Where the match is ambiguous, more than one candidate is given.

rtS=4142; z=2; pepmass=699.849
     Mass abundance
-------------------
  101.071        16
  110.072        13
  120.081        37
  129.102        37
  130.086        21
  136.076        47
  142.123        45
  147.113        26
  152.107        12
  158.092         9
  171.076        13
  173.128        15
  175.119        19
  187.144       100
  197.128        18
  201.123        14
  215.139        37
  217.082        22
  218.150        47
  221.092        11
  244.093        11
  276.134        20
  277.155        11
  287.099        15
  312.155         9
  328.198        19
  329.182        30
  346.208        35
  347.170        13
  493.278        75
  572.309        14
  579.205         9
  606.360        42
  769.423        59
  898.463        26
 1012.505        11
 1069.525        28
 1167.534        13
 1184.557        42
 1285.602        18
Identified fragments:
147.113: y1 +K
218.150: y2 +A
346.208: y3 +Q
493.278: y4 +F
606.360: y5 +L
769.423: y6 +Y
898.463: y7 +E
1012.505: y8 +N
1069.525: y9 +G
1184.557: y10 +D
1285.602: y11 +T
215.139: b2 +IT
129.102: y1-H2O
130.086: y1-NH3
201.123: y2-NH3
328.198: y3-H2O
329.182: y3-NH3
1167.534: y10-NH3
197.128: b2-H2O
312.155: b3-H2O
187.144: a2
217.082: int TD
244.093: int NE
276.134: int FQ
277.155: int YL
287.099: int DGN
347.170: int FQA
101.071: imm. Q
120.081: imm. F
136.076: imm. Y
Plausible peptides:
1. ITDGNEYLFQAK, 50%
2. LTDGNEYLFQAK, 50%

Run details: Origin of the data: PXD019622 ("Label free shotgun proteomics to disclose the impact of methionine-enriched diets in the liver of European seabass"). Material from Dicentrarchus labrax was analysed. Recorded for this sample: material: liver; time: 85 days of feeding. Digestion: trypsin. Run on Q Exactive.